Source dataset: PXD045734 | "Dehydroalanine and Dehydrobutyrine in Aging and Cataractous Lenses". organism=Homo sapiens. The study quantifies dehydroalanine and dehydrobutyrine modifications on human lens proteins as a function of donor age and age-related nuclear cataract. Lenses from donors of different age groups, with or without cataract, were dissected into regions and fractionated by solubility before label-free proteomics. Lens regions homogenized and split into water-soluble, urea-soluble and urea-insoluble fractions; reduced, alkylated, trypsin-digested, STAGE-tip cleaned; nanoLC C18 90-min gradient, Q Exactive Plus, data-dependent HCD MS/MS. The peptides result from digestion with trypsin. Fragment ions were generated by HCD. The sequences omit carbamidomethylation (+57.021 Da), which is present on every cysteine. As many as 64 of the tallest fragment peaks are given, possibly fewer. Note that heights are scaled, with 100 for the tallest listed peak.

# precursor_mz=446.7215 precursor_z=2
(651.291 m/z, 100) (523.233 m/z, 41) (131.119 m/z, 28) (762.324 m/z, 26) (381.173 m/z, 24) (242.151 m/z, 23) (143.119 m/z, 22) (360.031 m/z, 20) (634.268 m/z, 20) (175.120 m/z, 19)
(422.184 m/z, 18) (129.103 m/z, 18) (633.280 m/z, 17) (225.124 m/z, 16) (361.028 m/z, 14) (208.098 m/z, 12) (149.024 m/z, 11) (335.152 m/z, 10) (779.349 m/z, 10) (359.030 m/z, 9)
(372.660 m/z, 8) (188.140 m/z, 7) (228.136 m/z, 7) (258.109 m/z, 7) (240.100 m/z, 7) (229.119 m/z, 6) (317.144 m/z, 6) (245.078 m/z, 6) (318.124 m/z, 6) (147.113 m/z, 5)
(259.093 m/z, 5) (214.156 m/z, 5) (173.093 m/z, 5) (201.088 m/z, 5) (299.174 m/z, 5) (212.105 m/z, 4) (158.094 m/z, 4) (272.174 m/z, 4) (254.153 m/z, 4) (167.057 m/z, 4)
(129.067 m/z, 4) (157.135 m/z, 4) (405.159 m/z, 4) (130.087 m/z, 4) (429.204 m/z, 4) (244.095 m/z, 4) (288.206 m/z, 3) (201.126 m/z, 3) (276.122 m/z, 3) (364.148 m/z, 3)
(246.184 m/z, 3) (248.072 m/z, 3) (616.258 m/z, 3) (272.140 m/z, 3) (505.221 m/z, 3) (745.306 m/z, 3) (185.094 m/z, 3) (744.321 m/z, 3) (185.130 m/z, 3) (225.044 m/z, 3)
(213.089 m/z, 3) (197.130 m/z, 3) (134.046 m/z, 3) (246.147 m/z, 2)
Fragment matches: 175.12 (y1 +R), 335.15 (y2 +C), 422.18 (y3 +S), 523.23 (y4 +T), 651.29 (y5 +Q), 779.35 (y6 +Q), 242.15 (b2 +LQ), 158.09 (y1-NH3), 318.12 (y2-NH3), 405.16 (y3-NH3), 505.22 (y4-H2O), 633.28 (y5-H2O), 634.27 (y5-NH3), 317.14 (y5-H2O(2+)), 762.32 (y6-NH3), 381.17 (y6-H2O(2+)), 225.12 (b2-NH3), 214.16 (a2), 248.07 (internal-SC)
Putative peptide: LQQTSCR
Estimated probability: 99%
Other possibilities: nothing close
Calculated mass: 891.4233 Da
Error: +5.8 ppm
Matched intensity: 55%
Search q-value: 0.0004
Species: Homo sapiens
Stretches of unproven order: none